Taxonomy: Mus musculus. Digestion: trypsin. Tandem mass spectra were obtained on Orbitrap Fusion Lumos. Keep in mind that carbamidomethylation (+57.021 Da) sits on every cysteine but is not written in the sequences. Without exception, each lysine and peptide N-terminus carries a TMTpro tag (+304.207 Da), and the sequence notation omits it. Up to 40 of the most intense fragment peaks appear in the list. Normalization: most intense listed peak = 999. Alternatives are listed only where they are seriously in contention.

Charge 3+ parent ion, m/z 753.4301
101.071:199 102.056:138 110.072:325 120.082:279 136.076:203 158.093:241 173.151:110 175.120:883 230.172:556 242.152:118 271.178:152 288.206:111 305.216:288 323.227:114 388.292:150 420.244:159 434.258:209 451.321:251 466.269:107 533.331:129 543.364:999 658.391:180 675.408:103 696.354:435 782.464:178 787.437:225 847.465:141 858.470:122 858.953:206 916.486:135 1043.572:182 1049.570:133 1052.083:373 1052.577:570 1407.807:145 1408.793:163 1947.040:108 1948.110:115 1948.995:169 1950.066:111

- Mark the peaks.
  y_1: 175.12
y_2: 288.21
y_5: 543.36
y_6: 658.39
y_7: 787.44
y_8: 916.49
b_1: 434.26
b_3: 696.35
b_9 2+: 858.47
y_1-NH3: 158.09
y_2-NH3: 271.18
imm E: 102.06
imm F: 120.08
cleaved tag: 305.22

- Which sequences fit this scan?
  * EFDLTKEEDLAALR (prob. 90%)